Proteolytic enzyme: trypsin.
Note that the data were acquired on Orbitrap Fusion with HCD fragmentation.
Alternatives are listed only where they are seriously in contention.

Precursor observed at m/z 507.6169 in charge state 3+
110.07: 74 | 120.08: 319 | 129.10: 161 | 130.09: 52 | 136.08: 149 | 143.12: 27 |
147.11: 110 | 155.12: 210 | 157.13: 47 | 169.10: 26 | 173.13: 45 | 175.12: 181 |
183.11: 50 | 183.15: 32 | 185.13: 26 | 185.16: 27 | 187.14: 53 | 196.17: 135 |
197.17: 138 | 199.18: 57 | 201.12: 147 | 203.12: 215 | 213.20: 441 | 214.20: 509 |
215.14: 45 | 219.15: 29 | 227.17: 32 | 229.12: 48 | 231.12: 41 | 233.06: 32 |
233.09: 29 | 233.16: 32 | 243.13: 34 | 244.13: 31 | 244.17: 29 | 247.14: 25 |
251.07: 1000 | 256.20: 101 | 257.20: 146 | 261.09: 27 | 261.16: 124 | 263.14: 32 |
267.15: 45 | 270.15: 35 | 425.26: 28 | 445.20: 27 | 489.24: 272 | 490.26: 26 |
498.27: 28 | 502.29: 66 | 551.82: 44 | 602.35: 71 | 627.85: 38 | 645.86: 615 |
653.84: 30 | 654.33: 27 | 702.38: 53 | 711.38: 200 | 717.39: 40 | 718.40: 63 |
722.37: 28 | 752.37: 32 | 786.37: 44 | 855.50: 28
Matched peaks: 175.12: y1; 203.12: a2; 231.12: b2; 502.29: y8++; 551.82: y9++; 602.35: y10++; 645.86: y11++; 702.38: y12-H2O++; 711.38: y12++; 855.50: y7-NH3
Sequences that fit: {"VMSTVMSELIVRR": "99%"}
PTMs: none
Theoretical neutral mass: 1519.8215 Da
Error: +4.9 ppm
Explained intensity: 22%
Observed mass: 1519.829 Da
Order not fixed by the main ion series: M6-R12